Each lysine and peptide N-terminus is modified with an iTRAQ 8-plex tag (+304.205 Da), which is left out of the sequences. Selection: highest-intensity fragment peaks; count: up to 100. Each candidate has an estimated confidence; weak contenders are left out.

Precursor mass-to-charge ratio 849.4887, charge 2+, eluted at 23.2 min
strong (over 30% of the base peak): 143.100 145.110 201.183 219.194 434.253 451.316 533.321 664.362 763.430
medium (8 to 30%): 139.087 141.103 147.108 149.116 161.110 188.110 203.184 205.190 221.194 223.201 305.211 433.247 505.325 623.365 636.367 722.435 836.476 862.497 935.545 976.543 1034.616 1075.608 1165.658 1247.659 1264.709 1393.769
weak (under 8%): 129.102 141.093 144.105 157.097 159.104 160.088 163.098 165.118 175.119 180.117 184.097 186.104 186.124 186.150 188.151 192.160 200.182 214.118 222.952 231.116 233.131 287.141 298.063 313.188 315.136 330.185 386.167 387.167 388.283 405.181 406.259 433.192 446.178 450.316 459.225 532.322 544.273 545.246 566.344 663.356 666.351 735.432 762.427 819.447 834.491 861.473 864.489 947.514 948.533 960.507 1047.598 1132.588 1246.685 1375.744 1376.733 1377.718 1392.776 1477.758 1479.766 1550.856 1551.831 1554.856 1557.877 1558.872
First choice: EVMVVNVGDK 0.99
PTMs: only the fixed ones; Calculated monoisotopic mass: 1696.9643 Da; Mass error: -0.9 ppm; Bonds covered: 9 of 9; Protein: ATP synthase subunit gamma (A0A3Q1FEA9); Protein's organism: Acanthochromis polyacanthus
Assignments:
* 434.253 = b1
* 451.316 = y1
* 664.362 = b3
* 533.321 = b2
* 763.430 = b4
* 623.365 = y3
* 862.497 = b5
* 976.543 = b6
* 305.211 = cleaved tag
* 836.476 = y5
* 935.545 = y6
* 1075.608 = b7
* 1264.709 = y9
* 1165.658 = y8
* 505.325 = a2
* 722.435 = y4
* 1247.659 = b9
* 1034.616 = y7
* 636.367 = a3
* 735.432 = a4
* 406.259 = a1
* 566.344 = y2
* 214.118 = internal-VN
* 157.097 = internal-VG
* 313.188 = internal-VVN
* 186.124 = internal-VN-CO
* 330.185 = internal-VMV
* 129.102 = internal-VG-CO
* 231.116 = internal-VM
* 819.447 = y5-NH3
* 386.167 = internal-NVGD

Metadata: Sampled organism(s): Acanthochromis polyacanthus. Sample conditions: material: whole brain; time: juvenile, 5 weeks old; extract: protein, tryptic peptides, SCX fractionated; mixed channels: control and elevated CO2 (short-term, long-term, inter-generational) for sensitive and tolerant parental phenotypes. The digesting enzyme was trypsin. Instrument of acquisition: Q Exactive HF.